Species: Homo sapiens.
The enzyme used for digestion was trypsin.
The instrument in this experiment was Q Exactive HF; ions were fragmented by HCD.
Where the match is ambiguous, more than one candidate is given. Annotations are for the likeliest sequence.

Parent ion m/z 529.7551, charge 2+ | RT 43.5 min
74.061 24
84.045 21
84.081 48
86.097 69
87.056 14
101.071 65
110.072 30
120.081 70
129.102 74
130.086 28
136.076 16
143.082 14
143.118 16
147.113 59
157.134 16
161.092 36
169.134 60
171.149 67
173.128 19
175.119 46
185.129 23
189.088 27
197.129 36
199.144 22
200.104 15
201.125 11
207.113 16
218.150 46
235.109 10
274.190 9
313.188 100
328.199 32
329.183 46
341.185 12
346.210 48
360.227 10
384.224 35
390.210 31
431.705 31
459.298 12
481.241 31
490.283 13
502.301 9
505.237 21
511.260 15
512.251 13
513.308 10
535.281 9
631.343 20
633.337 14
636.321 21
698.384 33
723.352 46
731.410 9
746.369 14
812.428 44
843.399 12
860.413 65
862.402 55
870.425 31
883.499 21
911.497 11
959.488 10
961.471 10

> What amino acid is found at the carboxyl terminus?
K (lysine).

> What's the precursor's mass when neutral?
Evaluating 2 × (m/z − 1.00728) gives 1057.496 Da.

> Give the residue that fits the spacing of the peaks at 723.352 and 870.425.
Gap of 147.073 observed, consistent with residue mass 147.068 for phenylalanine (F).

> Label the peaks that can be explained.
147.113: y1+
636.321: y6+
723.352: y7+
870.425: y8+
189.088: b2+
129.102: y1-H2O+
130.086: y1-NH3+
74.061: a1+
161.092: a2+
84.081: K-NH3 immonium
120.081: F immonium

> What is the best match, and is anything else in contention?
TSFSTSDVSK
Conf.: secure, 99%
Other candidates: none

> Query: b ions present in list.
b2.

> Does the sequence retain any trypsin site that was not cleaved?
No missed cleavages.

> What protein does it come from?
Unconventional myosin-IXb (MYO9B, Q13459), residues 1353 to 1362.

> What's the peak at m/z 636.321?
It is y6+ at m/z 636.321: the last 6 residues (TSDVSK), charge 1+.